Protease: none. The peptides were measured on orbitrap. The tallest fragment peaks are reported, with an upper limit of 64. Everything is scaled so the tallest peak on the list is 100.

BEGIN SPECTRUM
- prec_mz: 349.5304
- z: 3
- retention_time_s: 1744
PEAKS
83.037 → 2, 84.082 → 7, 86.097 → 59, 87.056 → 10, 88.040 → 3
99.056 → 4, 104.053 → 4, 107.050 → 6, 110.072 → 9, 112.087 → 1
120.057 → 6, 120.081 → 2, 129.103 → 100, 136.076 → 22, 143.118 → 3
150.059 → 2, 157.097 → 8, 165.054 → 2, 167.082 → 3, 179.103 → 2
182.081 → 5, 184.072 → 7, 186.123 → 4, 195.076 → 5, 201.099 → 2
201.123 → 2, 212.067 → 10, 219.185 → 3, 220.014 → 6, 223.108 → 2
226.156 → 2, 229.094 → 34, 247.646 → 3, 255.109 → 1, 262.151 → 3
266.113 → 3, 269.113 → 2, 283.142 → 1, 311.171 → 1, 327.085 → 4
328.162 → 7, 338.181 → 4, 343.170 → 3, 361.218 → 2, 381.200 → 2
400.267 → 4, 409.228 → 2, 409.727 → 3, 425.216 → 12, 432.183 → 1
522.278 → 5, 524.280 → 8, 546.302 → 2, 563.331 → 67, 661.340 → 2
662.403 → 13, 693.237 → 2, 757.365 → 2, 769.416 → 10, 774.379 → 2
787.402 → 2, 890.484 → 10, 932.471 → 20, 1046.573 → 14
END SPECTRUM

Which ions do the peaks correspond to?
* 129.103 = a2
* 563.331 = y4
* 229.094 = int NN
* 136.076 = Y immonium
* 1046.573 = prec
* 662.403 = y5
* 425.216 = int NNVP
* 87.056 = N immonium
* 890.484 = y7
* 157.097 = b2
* 328.162 = int VNN
* 84.082 = K-NH3 immonium
* 182.081 = y1
* 338.181 = y2
* 546.302 = y4-NH3
* 201.099 = int NN-CO
* 226.156 = int PK
* 311.171 = int NVP
* 112.087 = R-NH3 immonium

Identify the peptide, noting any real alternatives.
GVNNVPKRY - 0.99

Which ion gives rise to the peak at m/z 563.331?
m/z 563.331 is labelled y4, which refers to the last 4 residues (PKRY), charge 1+.

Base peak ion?
The peak at m/z 129.103 is assigned to a2, which represents the first 2 residues (GV), charge 1+, minus CO.

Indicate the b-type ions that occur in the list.
b2.

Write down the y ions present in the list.
y1, y2, y4, y5 and y7.